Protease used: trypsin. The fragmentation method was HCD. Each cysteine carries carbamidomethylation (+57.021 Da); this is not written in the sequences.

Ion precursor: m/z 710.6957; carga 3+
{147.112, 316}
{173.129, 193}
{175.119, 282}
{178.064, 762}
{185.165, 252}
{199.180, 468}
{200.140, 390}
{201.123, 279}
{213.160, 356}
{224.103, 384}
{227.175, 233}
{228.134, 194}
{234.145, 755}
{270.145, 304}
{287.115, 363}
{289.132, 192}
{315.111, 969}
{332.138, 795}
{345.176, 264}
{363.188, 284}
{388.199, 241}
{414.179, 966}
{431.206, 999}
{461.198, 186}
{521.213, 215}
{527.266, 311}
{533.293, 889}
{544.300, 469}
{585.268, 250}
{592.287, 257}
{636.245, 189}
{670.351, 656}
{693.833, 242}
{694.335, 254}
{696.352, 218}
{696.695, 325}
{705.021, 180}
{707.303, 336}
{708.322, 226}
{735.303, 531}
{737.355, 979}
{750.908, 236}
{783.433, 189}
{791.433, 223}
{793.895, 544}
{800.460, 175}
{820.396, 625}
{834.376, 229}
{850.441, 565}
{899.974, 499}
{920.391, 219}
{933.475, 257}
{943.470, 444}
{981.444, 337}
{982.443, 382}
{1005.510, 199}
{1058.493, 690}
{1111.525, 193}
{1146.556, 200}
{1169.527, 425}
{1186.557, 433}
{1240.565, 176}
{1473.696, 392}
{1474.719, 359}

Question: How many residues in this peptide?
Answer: It has 18 residues.

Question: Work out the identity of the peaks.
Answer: y1 = 147.11, int(IS-CO) = 173.13, int(VL-CO) = 185.17, int(LI-CO) = 199.18, int(IS) = 201.12, int(VL) = 213.16, int(LI) = 227.18, y2 = 234.15, b2-NH3 = 315.11, b2 = 332.14, y3-H2O = 345.18, y3 = 363.19, b3-NH3 = 414.18, b3 = 431.21, b4-NH3 = 527.27, y5 = 533.29, y10-NH3++ = 585.27, y6 = 670.35, y12++ = 693.83, y12++ isotope = 694.34, parent-NH3+++ = 705.02, y13++ = 737.36, y7 = 783.43, y14++ = 793.90, y15++ = 850.44, y16++ = 899.97, y8 = 943.47, y9 = 1058.49, y10-NH3 = 1169.53, y10 = 1186.56, y13 = 1473.70

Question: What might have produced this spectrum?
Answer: [+43.0058]-CKVLISSLQDCLHGIESK (0.99)

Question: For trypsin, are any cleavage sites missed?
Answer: The peptide has 1, after K2.